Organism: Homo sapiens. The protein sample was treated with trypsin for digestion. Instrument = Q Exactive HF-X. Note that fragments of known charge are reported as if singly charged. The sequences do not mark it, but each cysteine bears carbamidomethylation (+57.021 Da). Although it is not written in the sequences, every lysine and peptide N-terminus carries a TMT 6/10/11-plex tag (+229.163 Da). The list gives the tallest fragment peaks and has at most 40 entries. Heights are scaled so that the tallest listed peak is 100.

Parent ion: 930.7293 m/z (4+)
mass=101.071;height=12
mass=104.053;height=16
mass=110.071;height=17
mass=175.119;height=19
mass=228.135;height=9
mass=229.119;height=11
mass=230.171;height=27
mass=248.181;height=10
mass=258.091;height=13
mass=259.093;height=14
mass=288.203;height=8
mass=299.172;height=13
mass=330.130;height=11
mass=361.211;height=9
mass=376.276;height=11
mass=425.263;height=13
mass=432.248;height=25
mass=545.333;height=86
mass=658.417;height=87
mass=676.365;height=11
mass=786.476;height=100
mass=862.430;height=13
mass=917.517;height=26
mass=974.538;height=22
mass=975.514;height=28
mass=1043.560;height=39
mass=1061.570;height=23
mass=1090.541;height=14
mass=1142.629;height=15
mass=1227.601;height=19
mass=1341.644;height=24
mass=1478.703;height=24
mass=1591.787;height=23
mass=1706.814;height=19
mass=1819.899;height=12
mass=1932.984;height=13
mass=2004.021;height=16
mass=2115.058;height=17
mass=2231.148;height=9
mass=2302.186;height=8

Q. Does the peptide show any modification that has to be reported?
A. None to report.

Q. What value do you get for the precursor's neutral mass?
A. M = (m/z − 1.00728) × 4 = 3718.888 Da.

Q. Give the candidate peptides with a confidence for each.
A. MALIQMGSVEEAVQALIDLHNHDLGENHHLR 99%

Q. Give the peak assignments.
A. 101.071: Q immonium; 104.053: M immonium; 110.071: H immonium; 175.119: y1; 228.135: int. VQ; 229.119: int. VE; 230.171: whole tag; 259.093: int. EE; 288.203: y2; 299.172: int. AVQ; 330.130: int. EEA; 361.211: b1; 425.263: y3; 432.248: b2; 545.333: b3; 658.417: b4; 676.365: y5; 786.476: b5; 862.430: y7; 917.517: b6; 974.538: b7; 975.514: y8; 1043.560: b8-H2O; 1061.570: b8; 1090.541: y9; 1142.629: b9-H2O; 1227.601: y10; 1341.644: y11; 1478.703: y12; 1591.787: y13; 1706.814: y14; 1819.899: y15; 1932.984: y16; 2004.021: y17; 2115.058: y18-NH3; 2231.148: y19; 2302.186: y20

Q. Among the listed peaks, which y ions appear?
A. y1, y2, y3, y5, y7, y8, y9, y10, y11, y12, y13, y14, y15, y16, y17, y19 and y20.

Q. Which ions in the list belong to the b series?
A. b1, b2, b3, b4, b5, b6, b7 and b8.

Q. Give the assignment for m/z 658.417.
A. That peak, m/z 658.417, is b4: the first 4 residues (MALI), charge 1+.